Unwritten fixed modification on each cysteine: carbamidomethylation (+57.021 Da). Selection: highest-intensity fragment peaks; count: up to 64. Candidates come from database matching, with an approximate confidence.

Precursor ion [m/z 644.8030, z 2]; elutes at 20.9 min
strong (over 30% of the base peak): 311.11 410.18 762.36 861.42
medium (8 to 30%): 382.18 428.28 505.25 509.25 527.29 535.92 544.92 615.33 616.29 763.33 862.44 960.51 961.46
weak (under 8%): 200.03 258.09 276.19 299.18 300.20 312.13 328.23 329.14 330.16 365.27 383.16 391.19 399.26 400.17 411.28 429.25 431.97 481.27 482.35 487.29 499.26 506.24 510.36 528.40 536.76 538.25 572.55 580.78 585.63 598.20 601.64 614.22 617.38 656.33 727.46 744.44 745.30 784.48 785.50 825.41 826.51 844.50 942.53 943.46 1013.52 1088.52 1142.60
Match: EAQVVEQNDEK [confident]
Formula: C52H85N15O23
Monoisotopic mass: 1287.5943 Da
Intensity explained: 84%
Cleavages seen: 8 of 10
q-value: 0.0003
Protein: Lipoprotein (mhp436, Q600L9)
Residues: 267-277
Species: Mesomycoplasma hyopneumoniae
Observed mass: 1287.591 Da
Order not fixed by the main ion series: E1-A2, E10-K11
What each peak is:
y2	276.19
y3	391.19
y4	505.25
y6	762.36
y7	861.42
y8	960.51
y9	1088.52
y9++	544.92
b3	329.14
b4	428.28
b5	527.29
b6	656.33
b7	784.48
b9	1013.52
y4-H2O	487.29
y5-H2O	615.33
y5-NH3	616.29
y6-H2O	744.44
y9-H2O++	535.92
b3-H2O	311.11
b4-H2O	410.18
b5-H2O	509.25
a4	400.17
b4 isotope	429.25
y4 isotope	506.24
b5 isotope	528.40
y5-NH3 isotope	617.38
y6 isotope	763.33
b7 isotope	785.50
y7 isotope	862.44
y8 isotope	961.46

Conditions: Species listed for the study: Mesomycoplasma hyopneumoniae 232 and Mycoplasma feriruminatoris. Sample conditions: strain: 232; material: cells; medium: Hayflick medium without glucose with 0.5% sodium pyruvate; time: 48 h growth. Proteins were cut into peptides with trypsin. Acquisition: CID on LTQ Orbitrap Velos. The fragment scans are low resolution (about ±0.5 m/z).